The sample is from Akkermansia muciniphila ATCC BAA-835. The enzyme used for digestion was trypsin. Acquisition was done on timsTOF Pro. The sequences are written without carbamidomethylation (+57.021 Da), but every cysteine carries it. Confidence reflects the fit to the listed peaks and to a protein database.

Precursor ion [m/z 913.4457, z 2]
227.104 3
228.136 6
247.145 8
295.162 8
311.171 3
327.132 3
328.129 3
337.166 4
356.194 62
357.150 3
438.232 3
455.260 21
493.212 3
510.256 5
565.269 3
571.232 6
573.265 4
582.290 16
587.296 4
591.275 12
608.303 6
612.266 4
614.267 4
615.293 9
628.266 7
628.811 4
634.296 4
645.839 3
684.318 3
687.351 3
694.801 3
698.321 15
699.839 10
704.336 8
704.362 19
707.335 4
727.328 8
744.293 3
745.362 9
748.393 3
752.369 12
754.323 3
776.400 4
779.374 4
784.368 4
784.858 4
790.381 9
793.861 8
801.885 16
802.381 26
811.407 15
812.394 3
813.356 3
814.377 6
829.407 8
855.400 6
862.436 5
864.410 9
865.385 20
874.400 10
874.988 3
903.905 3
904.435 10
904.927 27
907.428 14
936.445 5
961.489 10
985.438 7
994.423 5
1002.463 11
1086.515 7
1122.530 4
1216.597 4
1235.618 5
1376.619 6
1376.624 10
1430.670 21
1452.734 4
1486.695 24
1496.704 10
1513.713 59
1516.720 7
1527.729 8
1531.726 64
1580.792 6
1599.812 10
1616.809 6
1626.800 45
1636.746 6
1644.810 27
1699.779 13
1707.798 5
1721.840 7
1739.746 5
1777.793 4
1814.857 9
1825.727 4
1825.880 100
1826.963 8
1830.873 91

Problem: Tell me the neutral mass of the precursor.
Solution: 1824.877 Da = 2 × (m/z − 1.00728).

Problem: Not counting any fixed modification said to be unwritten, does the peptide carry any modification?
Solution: Negative.

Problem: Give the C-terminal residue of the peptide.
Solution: That is tyrosine (Y).

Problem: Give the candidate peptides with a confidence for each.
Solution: VFTQDIKEPEENTLY
Probability correct: 99%

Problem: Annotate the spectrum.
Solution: {"295.162": "y2", "510.256": "y4", "865.385": "y7", "994.423": "y8", "1122.530": "y9", "1235.618": "y10", "790.381": "y13++", "247.145": "b2", "591.275": "b5", "704.362": "b6", "961.489": "b8", "1430.670": "b12", "1531.726": "b13", "1644.810": "b14", "855.400": "y14-NH3++", "573.265": "b5-H2O", "707.335": "b12-NH3++", "1513.713": "b13-H2O", "1626.800": "b14-H2O", "1616.809": "a14", "904.435": "precursor-H2O++", "904.927": "precursor-NH3++", "1825.880": "precursor", "571.232": "internal-PEENT", "684.318": "internal-PEENTL"}

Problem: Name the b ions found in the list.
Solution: b2, b5, b6, b8, b12, b13 and b14.

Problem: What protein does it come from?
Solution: Disulfide bond chaperones of the HSP33 family-like protein (Amuc_1025, B2UQW6), residues 104 to 118.